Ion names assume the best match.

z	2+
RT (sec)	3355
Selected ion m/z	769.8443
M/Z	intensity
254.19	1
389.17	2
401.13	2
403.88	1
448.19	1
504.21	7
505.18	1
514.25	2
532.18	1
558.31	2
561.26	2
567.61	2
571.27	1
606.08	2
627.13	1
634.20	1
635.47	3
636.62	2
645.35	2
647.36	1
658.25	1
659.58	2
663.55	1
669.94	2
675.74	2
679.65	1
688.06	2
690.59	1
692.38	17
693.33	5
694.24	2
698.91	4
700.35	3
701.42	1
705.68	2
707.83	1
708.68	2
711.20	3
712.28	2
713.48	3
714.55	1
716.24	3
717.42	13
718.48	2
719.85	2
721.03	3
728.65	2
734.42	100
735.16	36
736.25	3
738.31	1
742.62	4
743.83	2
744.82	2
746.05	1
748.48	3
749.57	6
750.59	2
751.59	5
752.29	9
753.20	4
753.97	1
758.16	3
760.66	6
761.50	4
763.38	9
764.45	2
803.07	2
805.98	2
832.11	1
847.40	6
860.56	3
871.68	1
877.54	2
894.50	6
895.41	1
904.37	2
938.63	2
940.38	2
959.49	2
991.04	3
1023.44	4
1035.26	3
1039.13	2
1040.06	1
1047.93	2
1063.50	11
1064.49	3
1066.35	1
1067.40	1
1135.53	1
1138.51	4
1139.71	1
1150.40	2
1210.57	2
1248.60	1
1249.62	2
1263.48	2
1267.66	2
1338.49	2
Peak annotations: y3 +LTR = 389.17; y4 +D = 504.21; y5 +M = 635.47; y6 +G = 692.38; y7 +A = 763.38; y8 +M = 894.50; y9 +E = 1023.44; y10 +D = 1138.51; y11 +E = 1267.66; y13++ +SA = 713.48; b6 = 645.35; b8 +MA = 847.40; y11-H2O = 1249.62; y4 isotope = 505.18; y5 isotope = 636.62; y6 isotope = 693.33; y7 isotope = 764.45; y8 isotope = 895.41
Sequence: ISAEDEMAGMDLTR [99%]
Mods: none
Monoisotopic mass: 1537.6752 Da
Precursor mass error: -0.8 ppm
Share of listed intensity explained: 19%
Backbone bonds with an ion: 10 of 13
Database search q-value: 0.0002
Residues the ladder does not order: S2-A3, L12-R14

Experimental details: Digest: trypsin. The spectra were recorded with CID fragmentation. Fragment tolerance: 0.5 m/z.